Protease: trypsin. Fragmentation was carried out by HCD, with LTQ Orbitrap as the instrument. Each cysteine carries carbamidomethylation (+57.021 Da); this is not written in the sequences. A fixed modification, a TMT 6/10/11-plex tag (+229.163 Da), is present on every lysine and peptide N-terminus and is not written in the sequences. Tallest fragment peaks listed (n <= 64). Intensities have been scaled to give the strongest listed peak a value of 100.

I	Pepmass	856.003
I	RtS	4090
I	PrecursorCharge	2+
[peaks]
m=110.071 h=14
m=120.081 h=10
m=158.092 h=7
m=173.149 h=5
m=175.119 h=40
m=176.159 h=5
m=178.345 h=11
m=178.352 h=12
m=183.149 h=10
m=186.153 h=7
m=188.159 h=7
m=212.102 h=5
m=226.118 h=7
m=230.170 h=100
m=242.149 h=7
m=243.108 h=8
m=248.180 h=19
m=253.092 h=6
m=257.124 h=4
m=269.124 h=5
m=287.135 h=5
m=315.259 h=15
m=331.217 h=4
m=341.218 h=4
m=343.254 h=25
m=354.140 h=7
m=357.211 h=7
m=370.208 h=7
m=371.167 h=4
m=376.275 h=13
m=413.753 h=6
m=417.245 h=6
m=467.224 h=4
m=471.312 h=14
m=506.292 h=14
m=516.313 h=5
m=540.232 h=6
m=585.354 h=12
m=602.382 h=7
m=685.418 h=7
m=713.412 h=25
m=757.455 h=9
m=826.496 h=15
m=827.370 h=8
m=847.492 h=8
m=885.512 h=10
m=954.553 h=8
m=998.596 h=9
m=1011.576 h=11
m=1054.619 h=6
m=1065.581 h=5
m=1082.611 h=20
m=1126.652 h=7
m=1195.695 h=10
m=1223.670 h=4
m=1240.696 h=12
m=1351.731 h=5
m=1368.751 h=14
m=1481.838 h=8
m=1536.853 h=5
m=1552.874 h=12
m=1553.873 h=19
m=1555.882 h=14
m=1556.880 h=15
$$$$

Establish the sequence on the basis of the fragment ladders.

Taking the precursor at m/z 856.003 with its charge of 2+, we get a neutral mass of 1709.991 Da.

The y ions, taken from the C-terminus, build up from water plus a proton (19.018):
y1 175.119: +156.101 = R
y3 417.245: +242.126 = possibly E + L/I (order not shown)
y4 516.313: +99.068 = V
y 757.455: +241.142 = possibly L/I + Q (order not shown)
y 885.512: +128.057 = Q
y 998.596: +113.084 = L/I
y 1126.652: +128.056 = Q
y 1240.696: +114.044 = N
y 1368.751: +128.055 = Q
Remaining mass between the last y ion and MH+: 342.25 = L/I with the terminal +229.16

We read the b series from the N-terminus, starting from a proton (1.007):
b1 343.254: +342.247 = L/I with the terminal +229.16
b2 471.312: +128.058 = Q
b3 585.354: +114.042 = N
b4 713.412: +128.058 = Q
b5 826.496: +113.084 = L/I
b6 954.553: +128.057 = Q
b7 1011.576: +57.023 = G
b8 1082.611: +71.035 = A
b9 1195.695: +113.084 = L/I

Reading, N- to C-terminus: LQNQLQGALV<gap 242.126>R (unresolved stretches are given as masses). Read L as L or I.

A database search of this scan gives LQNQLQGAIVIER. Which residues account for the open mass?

242.126: IE, 242.127 by calculation
Its calculated mass is 1709.999 Da, and the precursor gives 1709.991.

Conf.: 0.99
Explained peaks: intact tag (230.170), y1 (175.119), b4 (713.412), b1 (343.254), b8 (1082.611), a1 (315.259), b5 (826.496), b2 (471.312), y12 (1368.751), b3 (585.354), y11 (1240.696), b7 (1011.576), b9 (1195.695), y8 (885.512), y9 (998.596), y7 (757.455), precursor-NH3++ (847.492), QN internal (243.108), b6 (954.553), QLQ internal (370.208), a4 (685.418), QL internal (242.149), y1-NH3 (158.092), y10 (1126.652), y3 (417.245), a8 (1054.619), y2-NH3 (287.135), y12-NH3 (1351.731), y4 (516.313), b8-NH3 (1065.581), y11-NH3 (1223.670), GAIV internal (341.218), QNQ internal (371.167), QGA internal (257.124)